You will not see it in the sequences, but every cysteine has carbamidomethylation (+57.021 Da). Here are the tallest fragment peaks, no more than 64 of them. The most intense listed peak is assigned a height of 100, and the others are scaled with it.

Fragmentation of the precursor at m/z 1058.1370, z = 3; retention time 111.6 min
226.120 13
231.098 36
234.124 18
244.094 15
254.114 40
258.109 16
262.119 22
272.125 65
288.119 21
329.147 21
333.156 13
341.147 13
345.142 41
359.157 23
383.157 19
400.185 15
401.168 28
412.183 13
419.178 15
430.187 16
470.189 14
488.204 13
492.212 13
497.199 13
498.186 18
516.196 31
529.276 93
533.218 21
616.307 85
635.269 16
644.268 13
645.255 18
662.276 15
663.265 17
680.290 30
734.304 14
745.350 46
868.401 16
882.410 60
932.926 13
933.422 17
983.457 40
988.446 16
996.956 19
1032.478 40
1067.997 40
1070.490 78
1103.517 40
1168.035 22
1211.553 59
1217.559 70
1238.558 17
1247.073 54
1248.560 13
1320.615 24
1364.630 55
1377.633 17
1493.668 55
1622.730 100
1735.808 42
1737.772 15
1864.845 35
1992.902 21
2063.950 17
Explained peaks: y5 529.276; y6 +S 616.307; y7 +E 745.350; y8 +H 882.410; y9 +T 983.457; y10 +S 1070.490; y11 +F 1217.559; y12 +F 1364.630; y13 +E 1493.668; y14 +E 1622.730; y15 +I 1735.808; y15^2+ 868.401; y16 +E 1864.845; y16^2+ 932.926; y17 +Q 1992.902; y17^2+ 996.956; y18 +A 2063.950; y18^2+ 1032.478; y19^2+ +A 1067.997; y20^2+ +A 1103.517; y21^2+ +E 1168.035; y22^2+ +S 1211.553; y23^2+ +A 1247.073; y24^2+ +F 1320.615; y25^2+ +N 1377.633; b4 419.178; b5 +N 533.218; b6 +F 680.290; y17-NH3^2+ 988.446; y23-NH3^2+ 1238.558; b3-H2O 272.125; b4-H2O 401.168; b5-NH3 516.196; b6-H2O 662.276; b6-NH3 663.265; b7-NH3 734.304; int(PGA) 226.120; int(TE) 231.098; int(NF-CO) 234.124; int(EN) 244.094; int(QE) 258.109; int(NF) 262.119; int(ASE) 288.119; int(AQE) 329.147; int(NFA) 333.156; int(TEN) 345.142; int(ASEA) 359.157; int(AAQE) 400.185; int(TENF) 492.212; y16^2+ isotope 933.422
Putative peptide: STTENFASEAAAQEIEEFFSTHESPGAER
Match probability: 99%
Molecular formula: C135H198N36O53
Calculated mass: 3171.3905 Da
Precursor mass error: -0.4 ppm
Precursor neutral mass: 3171.389 Da
Order taken from the database: S1-E4, P25-R29

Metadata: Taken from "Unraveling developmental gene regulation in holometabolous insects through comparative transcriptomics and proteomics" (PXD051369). Species sampled: Bombyx mori. The sample: material: whole animal; time: pupa, day 3 post-pupation; stage: pupa. Digestion of the proteins employed trypsin. Run on Orbitrap Exploris 480, fragmented with HCD.